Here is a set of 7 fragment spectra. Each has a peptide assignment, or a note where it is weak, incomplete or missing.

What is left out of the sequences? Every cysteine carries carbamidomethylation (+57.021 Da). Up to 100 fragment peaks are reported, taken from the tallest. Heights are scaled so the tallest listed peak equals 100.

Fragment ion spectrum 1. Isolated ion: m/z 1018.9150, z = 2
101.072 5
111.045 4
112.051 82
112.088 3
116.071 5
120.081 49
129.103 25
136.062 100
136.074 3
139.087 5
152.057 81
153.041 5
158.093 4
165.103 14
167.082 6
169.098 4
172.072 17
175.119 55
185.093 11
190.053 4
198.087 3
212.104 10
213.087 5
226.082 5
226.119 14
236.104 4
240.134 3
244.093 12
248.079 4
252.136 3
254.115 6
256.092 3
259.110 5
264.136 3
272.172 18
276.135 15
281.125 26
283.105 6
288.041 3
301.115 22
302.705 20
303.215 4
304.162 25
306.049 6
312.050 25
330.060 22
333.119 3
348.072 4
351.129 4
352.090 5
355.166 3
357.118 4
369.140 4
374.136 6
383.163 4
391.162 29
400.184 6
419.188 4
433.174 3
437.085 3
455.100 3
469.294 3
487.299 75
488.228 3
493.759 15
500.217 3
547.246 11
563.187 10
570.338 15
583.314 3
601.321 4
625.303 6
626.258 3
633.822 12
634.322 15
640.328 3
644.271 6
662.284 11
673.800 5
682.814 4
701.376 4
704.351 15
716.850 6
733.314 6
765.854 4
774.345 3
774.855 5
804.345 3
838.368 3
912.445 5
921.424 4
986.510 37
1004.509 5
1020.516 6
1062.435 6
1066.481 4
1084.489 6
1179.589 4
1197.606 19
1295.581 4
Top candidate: FQDPSS(ph)PNPSTMT(ph)PSKR, probability 90%; alternatively FQDPS(ph)SPNPSTMT(ph)PSKR, probability 5%
Protein: Wings apart-like protein C-terminal domain-containing protein (NCU01445, Q1K4R4)
Fragment matches (first sequence): 175.119 (y1+), 303.215 (y2+), 487.299 (y4+), 1084.489 (y9+), 1295.581 (y11+), 276.135 (b2+), 391.162 (b3+), 158.093 (y1-NH3+), 469.294 (y4-H2O+), 570.338 (y5-H3PO4+), 701.376 (y6-H3PO4+), 986.510 (y9-H3PO4+), 1066.481 (y9-H2O+), 493.759 (y9-H3PO4++), 1197.606 (y11-H3PO4+), 774.855 (y14-H3PO4++), 259.110 (b2-NH3+), 374.136 (b3-NH3+), 644.271 (b6-H3PO4+), 352.090 (internal-PSS(ph)), 400.184 (internal-NPST), 563.187 (internal-PSS(ph)PN), 101.072 (imm Q), 112.088 (imm R-NH3), 120.081 (imm F)

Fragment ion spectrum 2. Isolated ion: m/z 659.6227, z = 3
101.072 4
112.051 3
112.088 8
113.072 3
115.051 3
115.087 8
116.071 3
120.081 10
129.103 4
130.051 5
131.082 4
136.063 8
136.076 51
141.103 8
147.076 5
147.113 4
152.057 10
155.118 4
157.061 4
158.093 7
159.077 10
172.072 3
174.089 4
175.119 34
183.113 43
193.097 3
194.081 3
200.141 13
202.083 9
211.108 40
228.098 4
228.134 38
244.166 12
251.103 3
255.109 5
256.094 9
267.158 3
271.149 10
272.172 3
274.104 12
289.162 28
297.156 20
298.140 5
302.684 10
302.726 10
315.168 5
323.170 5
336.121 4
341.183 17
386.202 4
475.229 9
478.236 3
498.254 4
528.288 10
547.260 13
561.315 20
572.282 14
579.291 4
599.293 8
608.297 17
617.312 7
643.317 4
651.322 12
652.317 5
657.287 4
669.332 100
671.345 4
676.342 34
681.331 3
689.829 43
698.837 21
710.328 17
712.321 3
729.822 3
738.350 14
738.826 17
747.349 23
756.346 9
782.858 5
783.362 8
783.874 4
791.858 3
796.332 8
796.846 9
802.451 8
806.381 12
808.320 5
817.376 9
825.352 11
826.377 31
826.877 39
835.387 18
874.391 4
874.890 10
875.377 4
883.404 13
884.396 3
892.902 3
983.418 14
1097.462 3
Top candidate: LNSADYGYTRS(ph)PPGEGGR, probability 95%
Protein: Pal1-domain-containing protein (NCU00687, Q7SHW7)
Fragment matches: 175.119 (y1+), 289.162 (y3+), 475.229 (y5+), 572.282 (y6+), 669.332 (y7+), 657.287 (y12++), 738.826 (y13++), 796.332 (y14++), 875.377 (y16++), 228.134 (b2+), 315.168 (b3+), 386.202 (b4+), 884.396 (b8+), 158.093 (y1-NH3+), 651.322 (y7-H2O+), 652.317 (y7-NH3+), 738.350 (y8-H3PO4+), 498.254 (y10-H3PO4++), 608.297 (y12-H3PO4++), 689.829 (y13-H3PO4++), 729.822 (y13-H2O++), 747.349 (y14-H3PO4++), 782.858 (y15-H3PO4++), 826.377 (y16-H3PO4++), 883.404 (y17-H3PO4++), 211.108 (b2-NH3+), 297.156 (b3-H2O+), 298.140 (b3-NH3+), 200.141 (a2+), 115.051 (internal-GG), 131.082 (internal-SA-CO), 159.077 (internal-SA), 174.089 (internal-NS-CO), 202.083 (internal-NS), 256.094 (internal-SAD-H2O), 274.104 (internal-SAD), 336.121 (internal-DYG), 112.088 (imm R-NH3), 136.076 (imm Y), 783.362 (y15-H3PO4++ isotope), 826.877 (y16-H3PO4++ isotope)

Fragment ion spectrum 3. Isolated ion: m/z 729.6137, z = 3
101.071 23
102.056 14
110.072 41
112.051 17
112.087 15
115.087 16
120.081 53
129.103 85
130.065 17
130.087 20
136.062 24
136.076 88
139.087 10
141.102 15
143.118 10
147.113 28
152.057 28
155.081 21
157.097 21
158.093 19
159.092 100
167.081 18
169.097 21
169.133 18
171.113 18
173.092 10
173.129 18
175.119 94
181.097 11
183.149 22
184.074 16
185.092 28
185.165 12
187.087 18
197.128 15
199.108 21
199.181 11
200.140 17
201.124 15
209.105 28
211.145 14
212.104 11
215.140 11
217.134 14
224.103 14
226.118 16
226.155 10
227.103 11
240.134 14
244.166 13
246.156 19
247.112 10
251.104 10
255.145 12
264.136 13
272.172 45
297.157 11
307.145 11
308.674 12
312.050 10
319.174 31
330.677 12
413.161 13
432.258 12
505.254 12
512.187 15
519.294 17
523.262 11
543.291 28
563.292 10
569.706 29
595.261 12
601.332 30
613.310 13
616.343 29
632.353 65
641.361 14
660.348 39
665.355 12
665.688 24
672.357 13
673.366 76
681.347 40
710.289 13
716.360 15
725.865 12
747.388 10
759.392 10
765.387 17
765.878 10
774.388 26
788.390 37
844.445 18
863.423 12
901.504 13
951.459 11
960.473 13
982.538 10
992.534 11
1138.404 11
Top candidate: AHRDDDDT(ph)DDYDGPSIGSR, probability 99%
Protein: non-specific serine/threonine protein kinase (prk-10, Q7RVR5)
Fragment matches: 175.119 (y1+), 319.174 (y3+), 432.258 (y4+), 519.294 (y5+), 616.343 (y6+), 308.674 (y6++), 673.366 (y7+), 788.390 (y8+), 951.459 (y9+), 209.105 (b2+), 595.261 (b5+), 710.289 (b6+), 413.161 (b7++), 158.093 (y1-NH3+), 1138.404 (b10-H3PO4+), 569.706 (b10-H3PO4++), 110.072 (imm H), 112.087 (imm R-NH3), 136.076 (imm Y)

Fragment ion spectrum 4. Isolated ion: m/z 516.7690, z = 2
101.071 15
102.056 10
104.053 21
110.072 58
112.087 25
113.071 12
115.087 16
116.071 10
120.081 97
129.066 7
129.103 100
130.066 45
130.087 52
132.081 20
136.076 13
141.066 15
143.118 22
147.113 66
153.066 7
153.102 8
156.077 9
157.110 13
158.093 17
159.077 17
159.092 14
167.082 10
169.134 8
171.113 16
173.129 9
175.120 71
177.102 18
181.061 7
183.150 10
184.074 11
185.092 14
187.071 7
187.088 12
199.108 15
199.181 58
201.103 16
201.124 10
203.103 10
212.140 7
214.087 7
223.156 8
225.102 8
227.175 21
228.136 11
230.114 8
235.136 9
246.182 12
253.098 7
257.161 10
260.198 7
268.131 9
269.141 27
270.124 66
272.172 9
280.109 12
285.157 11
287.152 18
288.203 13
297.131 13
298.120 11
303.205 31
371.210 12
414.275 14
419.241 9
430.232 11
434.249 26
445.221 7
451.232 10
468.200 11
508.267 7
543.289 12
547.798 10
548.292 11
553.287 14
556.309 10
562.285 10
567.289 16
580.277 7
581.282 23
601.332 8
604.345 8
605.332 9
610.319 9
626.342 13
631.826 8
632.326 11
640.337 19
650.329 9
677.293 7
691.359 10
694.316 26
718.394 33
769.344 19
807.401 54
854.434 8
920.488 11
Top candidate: QWGGGIMGVK, probability 99%
Protein: 60S ribosomal protein L8 (NCU04779, Q7S630)
Fragment matches: 147.113 (y1+), 246.182 (y2+), 303.205 (y3+), 434.249 (y4+), 604.345 (y6+), 718.394 (y8+), 129.103 (y1-H2O+), 130.087 (y1-NH3+), 297.131 (b2-H2O+), 298.120 (b2-NH3+), 468.200 (b5-H2O+), 581.282 (b6-H2O+), 769.344 (b8-H2O+), 101.071 (a1+), 287.152 (a2+), 228.136 (internal-GGI), 285.157 (internal-GGGI), 104.053 (imm M), 159.092 (imm W)

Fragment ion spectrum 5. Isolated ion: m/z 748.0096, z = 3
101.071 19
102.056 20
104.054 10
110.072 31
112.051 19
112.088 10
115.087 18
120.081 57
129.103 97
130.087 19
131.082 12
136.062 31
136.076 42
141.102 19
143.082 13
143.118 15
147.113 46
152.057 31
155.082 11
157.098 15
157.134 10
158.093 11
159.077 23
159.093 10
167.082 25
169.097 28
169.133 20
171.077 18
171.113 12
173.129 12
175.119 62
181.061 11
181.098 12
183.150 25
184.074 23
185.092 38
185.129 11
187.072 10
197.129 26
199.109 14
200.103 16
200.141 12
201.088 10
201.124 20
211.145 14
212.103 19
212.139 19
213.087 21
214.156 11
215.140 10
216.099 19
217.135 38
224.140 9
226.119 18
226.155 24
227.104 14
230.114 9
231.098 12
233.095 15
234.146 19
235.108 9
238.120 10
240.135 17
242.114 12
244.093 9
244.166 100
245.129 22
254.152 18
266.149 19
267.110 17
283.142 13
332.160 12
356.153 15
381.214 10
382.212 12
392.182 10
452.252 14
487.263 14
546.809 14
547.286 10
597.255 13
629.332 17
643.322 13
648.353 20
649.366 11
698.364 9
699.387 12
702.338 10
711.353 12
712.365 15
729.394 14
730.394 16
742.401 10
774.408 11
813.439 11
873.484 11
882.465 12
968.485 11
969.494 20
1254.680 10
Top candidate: SASTESSAEVGLT(ph)EALAQADPK, probability 55%; alternatively SASTES(ph)SAEVGLTEALAQADPK, probability 10%; alternatively SAS(ph)TESSAEVGLTEALAQADPK, probability 10%; alternatively SAST(ph)ESSAEVGLTEALAQADPK, probability 10%
Fragment matches (first sequence): 147.113 (y1+), 244.166 (y2+), 629.332 (y6+), 742.401 (y7+), 813.439 (y8+), 159.077 (b2+), 129.103 (y1-H2O+), 130.087 (y1-NH3+), 226.155 (y2-H2O+), 712.365 (y14-H3PO4++), 131.082 (a2+), 101.071 (imm Q), 102.056 (imm E)

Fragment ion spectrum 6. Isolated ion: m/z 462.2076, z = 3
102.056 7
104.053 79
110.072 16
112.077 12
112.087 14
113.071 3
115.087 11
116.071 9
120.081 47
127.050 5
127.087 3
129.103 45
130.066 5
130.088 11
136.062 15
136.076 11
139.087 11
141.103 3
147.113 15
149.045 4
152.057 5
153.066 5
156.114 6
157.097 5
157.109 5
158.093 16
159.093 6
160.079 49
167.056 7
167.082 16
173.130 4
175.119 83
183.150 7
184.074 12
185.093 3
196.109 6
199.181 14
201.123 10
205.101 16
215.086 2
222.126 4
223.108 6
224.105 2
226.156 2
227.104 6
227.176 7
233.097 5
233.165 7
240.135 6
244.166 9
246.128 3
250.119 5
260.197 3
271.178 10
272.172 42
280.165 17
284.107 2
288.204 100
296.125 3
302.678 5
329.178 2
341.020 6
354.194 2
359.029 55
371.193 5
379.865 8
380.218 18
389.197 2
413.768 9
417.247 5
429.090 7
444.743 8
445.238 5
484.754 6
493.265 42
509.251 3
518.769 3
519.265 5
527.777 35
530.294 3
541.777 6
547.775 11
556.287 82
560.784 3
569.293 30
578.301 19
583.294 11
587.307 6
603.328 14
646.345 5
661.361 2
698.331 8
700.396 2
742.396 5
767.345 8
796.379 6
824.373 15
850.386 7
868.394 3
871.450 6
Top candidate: MTS(ph)PERWEIR, probability 99%
Protein: RNA helicase (NCU06318, Q7SAB3)
Fragment matches: 175.119 (y1+), 288.204 (y2+), 417.247 (y3+), 603.328 (y4+), 380.218 (y5++), 444.743 (y6++), 493.265 (y7++), 329.178 (y7+++), 233.097 (b2+), 157.109 (y1-H2O+), 158.093 (y1-NH3+), 271.178 (y2-NH3+), 742.396 (y5-NH3+), 871.450 (y6-NH3+), 484.754 (y7-NH3++), 527.777 (y8-H3PO4++), 578.301 (y9-H3PO4++), 215.086 (b2-H2O+), 205.101 (a2+), 698.331 (internal-PERWE), 102.056 (imm E), 104.053 (imm M), 112.087 (imm R-NH3), 159.093 (imm W)

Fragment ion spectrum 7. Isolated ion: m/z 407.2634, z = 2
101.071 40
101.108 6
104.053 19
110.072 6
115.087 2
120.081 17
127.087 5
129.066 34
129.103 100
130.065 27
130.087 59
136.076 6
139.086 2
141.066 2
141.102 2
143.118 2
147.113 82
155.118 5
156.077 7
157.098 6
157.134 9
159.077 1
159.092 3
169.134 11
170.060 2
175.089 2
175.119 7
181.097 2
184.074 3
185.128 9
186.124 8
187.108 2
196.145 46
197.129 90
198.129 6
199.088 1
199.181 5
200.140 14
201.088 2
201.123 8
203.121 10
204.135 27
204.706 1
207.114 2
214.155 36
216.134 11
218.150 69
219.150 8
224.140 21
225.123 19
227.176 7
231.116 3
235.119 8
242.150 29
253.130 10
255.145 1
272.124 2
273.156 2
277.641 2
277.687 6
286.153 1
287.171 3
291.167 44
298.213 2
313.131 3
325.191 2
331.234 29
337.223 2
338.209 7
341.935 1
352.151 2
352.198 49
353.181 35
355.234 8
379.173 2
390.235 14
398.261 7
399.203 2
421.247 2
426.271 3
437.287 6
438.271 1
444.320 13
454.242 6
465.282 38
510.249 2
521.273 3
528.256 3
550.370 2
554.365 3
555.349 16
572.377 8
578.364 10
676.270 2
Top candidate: QIQIIAK, probability 99%
Protein: Pyruvate kinase (ace-8, Q7RVA8)
Fragment matches: 147.113 (y1+), 218.150 (y2+), 331.234 (y3+), 444.320 (y4+), 572.377 (y5+), 242.150 (b2+), 129.103 (y1-H2O+), 130.087 (y1-NH3+), 200.140 (y2-H2O+), 201.123 (y2-NH3+), 555.349 (y5-NH3+), 224.140 (b2-H2O+), 225.123 (b2-NH3+), 352.198 (b3-H2O+), 353.181 (b3-NH3+), 465.282 (b4-H2O+), 578.364 (b5-H2O+), 101.071 (a1+), 214.155 (a2+), 398.261 (parent-H2O++), 157.134 (internal-IA-CO), 185.128 (internal-IA), 199.181 (internal-II-CO), 227.176 (internal-II), 298.213 (internal-IIA), 355.234 (internal-IQI), 426.271 (internal-QIIA), 101.108 (imm K)

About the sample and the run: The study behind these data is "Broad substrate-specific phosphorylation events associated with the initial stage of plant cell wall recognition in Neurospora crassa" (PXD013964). The origin of the sample is Neurospora crassa. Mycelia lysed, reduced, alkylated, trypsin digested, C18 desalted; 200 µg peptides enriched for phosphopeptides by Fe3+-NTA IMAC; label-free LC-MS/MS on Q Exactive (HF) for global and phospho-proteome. The digest was prepared with trypsin.